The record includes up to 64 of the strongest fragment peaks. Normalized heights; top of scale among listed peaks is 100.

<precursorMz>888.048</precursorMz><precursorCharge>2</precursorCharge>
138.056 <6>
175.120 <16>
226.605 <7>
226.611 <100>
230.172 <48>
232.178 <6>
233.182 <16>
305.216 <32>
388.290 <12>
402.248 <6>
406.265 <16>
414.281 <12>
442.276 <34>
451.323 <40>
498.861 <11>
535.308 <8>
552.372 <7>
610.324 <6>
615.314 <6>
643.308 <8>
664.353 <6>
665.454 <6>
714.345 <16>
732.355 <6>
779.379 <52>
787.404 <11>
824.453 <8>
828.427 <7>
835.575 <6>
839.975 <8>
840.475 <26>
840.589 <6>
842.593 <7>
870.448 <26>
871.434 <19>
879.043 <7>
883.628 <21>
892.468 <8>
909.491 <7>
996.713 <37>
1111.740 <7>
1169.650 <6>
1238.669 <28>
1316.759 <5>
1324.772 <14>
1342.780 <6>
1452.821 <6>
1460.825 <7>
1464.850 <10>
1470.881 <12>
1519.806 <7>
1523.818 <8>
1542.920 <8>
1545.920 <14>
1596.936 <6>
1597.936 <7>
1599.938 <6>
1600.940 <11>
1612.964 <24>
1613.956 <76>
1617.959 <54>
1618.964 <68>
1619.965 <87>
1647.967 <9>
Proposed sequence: [+304.2071]-TEEDIK[+304.2071]K[+304.2071] (prob. 0.75); alternatively [+304.2071]-TEEDLK[+304.2071]K[+304.2071] (prob. 0.20)
The sequence fits with Ile and with Leu.
Peak identities, taking the likeliest candidate: y1 451.323; y2 883.628; y3 996.713; y4 1111.740; b1 406.265; b2 535.308; b3 664.353; b4 779.379; b5 892.468; b6 1324.772; prec-H2O++ 879.043; tag ion 305.216

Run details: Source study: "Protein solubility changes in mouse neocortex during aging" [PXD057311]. Derived from Mus musculus. Recorded for this sample: run type: fraction series; material: neocortex; fraction: basic pH fraction 64. The protease here was trypsin. Instrument and fragmentation method: Orbitrap Exploris 480, HCD.